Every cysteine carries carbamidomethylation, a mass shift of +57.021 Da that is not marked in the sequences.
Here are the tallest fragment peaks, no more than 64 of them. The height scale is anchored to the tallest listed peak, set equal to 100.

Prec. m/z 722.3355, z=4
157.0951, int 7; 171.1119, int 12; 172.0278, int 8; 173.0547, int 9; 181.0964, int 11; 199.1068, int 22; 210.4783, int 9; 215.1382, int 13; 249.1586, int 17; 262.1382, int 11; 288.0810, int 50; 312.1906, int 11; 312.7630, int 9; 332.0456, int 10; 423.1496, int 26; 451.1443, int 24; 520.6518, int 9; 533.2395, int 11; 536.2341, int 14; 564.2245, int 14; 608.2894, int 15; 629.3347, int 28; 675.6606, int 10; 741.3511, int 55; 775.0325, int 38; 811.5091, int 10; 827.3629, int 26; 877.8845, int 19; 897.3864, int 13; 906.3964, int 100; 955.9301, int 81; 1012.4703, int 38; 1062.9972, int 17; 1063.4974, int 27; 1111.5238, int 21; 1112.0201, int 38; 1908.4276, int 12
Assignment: N[+0.9840]GDYITPTIVGTGEHDYDRDLNYTR - firm, 98%
Elemental formula: C124H184N34O46
Theoretical neutral mass: 2885.3104 Da
Mass error: +0.9 ppm
Cleavages seen: 12 of 24
Species: Mycolicibacterium smegmatis
Measured neutral mass: 2885.313 Da
Fragment matches: 157.0951 -> int. VG, 171.1119 -> int. TP-28, 173.0547 -> b2, 181.0964 -> int. TP-18, 199.1068 -> int. TP, 215.1382 -> int. IT, 288.0810 -> b3, 312.1906 -> int. ITP, 423.1496 -> a4, 451.1443 -> b4, 536.2341 -> a5, 564.2245 -> b5, 608.2894 -> y9^2+, 741.3511 -> y19^3+, 775.0325 -> y20^3+, 827.3629 -> y13^2+, 877.8845 -> y14^2+, 897.3864 -> y15-18^2+, 906.3964 -> y15^2+, 955.9301 -> y16^2+, 1012.4703 -> y17^2+, 1062.9972 -> y18^2+, 1063.4974 -> y18^2+ iso1, 1111.5238 -> y19^2+, 1112.0201 -> y19^2+ iso1

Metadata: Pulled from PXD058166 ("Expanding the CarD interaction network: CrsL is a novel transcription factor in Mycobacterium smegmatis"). The analysed material came from Mycolicibacterium smegmatis. Sample conditions: material: cells; genotype: wild type (untagged); time: stationary phase (24 h); medium: Middlebrook 7H9 with 0.2% glycerol and 0.05% Tween 80; extract: anti-FLAG immunoprecipitation eluate. Proteins were proteolysed with trypsin. Measured on Orbitrap Fusion Lumos (HCD).